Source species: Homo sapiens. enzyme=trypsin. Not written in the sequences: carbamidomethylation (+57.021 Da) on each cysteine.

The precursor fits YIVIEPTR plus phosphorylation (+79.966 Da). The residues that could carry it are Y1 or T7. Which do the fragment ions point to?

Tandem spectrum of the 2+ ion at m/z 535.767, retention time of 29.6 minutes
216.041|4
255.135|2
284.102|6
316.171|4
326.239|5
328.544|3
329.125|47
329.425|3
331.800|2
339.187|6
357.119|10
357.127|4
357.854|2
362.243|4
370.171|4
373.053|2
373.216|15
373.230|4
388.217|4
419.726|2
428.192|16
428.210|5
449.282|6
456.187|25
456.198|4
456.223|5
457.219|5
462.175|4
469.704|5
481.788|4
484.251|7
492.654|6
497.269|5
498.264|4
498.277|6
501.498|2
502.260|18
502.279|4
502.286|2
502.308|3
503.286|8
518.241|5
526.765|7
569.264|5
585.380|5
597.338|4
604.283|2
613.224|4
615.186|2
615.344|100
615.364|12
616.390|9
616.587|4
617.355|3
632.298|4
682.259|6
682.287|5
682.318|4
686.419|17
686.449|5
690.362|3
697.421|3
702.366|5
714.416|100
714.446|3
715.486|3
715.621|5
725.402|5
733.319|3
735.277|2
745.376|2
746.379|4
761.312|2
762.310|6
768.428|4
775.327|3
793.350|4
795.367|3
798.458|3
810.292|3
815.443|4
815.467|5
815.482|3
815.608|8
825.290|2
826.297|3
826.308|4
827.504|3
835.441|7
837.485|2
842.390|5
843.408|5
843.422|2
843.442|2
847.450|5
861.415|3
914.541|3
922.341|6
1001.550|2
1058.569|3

The modification resides on Y1; written in full, Y[+79.9663]IVIEPTR. The ion evidence from b3 at 456.187, y5 at 615.344 and y6 at 714.416 matches a modified Y1 and not a modification on T7.

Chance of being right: 99%
Labelled peaks: [(373.216, "y3"), (502.260, "y4"), (615.344, "y5"), (714.416, "y6"), (827.504, "y7"), (357.119, "b2"), (456.187, "b3"), (569.264, "b4"), (795.367, "b6"), (484.251, "y4-18"), (597.338, "y5-18"), (216.041, "a1"), (329.125, "a2"), (428.192, "a3"), (526.765, "precursor-18^2")]